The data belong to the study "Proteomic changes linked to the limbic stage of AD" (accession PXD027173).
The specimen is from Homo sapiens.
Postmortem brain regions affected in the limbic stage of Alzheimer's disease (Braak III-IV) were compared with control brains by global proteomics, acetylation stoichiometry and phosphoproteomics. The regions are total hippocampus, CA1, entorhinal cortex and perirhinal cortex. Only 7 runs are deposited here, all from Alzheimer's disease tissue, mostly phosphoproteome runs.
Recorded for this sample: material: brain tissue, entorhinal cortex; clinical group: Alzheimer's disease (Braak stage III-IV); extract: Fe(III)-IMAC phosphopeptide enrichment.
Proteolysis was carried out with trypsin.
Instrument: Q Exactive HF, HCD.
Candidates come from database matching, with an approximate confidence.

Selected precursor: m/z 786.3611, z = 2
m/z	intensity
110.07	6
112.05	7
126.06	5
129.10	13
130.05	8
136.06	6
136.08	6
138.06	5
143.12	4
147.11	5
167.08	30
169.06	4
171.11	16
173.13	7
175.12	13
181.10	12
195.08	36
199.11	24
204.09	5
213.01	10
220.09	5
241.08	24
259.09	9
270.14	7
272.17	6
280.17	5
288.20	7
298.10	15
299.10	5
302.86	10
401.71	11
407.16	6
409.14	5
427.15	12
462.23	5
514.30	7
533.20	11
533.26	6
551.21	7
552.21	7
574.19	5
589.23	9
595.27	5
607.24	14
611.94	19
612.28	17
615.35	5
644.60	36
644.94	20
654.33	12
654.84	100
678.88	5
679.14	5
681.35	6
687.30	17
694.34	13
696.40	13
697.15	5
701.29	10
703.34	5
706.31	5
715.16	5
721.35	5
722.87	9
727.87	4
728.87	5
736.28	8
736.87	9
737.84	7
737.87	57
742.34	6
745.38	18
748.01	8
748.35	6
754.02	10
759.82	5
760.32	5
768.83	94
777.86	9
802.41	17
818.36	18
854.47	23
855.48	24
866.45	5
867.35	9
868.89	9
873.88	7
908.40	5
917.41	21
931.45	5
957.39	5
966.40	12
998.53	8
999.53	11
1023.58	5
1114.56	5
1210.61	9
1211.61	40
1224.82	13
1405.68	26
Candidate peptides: {"PS[Phospho]PPDGSPAATPEIR": 0.90}
Mods: phosphorylation on S2
Calculated mass: 1570.7029 Da
Share of listed intensity explained: 12%
Bonds covered: 9 of 14
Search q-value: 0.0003
Species: Homo sapiens
Specificity: one end was not made by the enzyme
Matched peaks: 167.08 b2-H3PO4 | 175.12 y1 | 288.20 y2 | 514.30 y4 | 574.19 b5 | 615.35 y5 | 654.33 y13++ | 737.84 y14++ | 854.47 y8 | 855.48 y8 isotope | 998.53 y10 | 1210.61 y12